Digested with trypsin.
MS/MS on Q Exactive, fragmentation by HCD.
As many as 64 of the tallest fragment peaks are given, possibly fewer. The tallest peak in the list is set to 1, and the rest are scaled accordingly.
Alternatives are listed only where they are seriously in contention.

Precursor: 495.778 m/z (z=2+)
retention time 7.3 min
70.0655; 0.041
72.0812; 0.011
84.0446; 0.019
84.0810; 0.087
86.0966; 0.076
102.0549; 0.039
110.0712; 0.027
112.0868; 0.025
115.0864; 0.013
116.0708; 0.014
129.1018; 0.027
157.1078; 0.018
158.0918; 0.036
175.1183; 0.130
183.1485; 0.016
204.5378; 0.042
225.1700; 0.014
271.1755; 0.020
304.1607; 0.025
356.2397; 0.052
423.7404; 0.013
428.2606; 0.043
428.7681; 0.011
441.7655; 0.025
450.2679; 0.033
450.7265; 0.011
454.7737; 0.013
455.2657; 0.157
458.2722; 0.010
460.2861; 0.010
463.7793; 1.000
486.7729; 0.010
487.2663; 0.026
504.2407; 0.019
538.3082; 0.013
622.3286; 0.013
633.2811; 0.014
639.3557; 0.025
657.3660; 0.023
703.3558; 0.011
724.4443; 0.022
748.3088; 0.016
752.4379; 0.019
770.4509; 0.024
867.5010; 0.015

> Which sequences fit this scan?
RLNM(ox)ATLR
Match confidence: 0.99

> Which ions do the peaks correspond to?
- y1, 175.1183
- y4, 460.2861
- y5^2, 304.1607
- b6, 703.3558
- y1-H2O, 157.1078
- y1-NH3, 158.0918
- y2-NH3, 271.1755
- y6-CH4SO, 657.3660
- y7-CH4SO, 770.4509
- b5-CH4SO, 538.3082
- b6-CH4SO, 639.3557
- b7-CH4SO, 752.4379
- a3, 356.2397
- parent-CH4SO^2, 463.7793
- parent-H2O^2, 486.7729
- parent-NH3^2, 487.2663
- immonium L/I, 86.0966
- immonium R-NH3, 112.0868

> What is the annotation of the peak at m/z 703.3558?
The signal at m/z 703.3558 corresponds to b6, namely the first 6 residues (RLNMAT), charge 1+.

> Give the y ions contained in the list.
y1, y4 and y5.

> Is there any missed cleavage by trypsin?
The number of missed sites is 1: after R1.

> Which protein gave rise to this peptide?
ATP-dependent RNA helicase A (Dhx9, O70133), residues 946 to 953.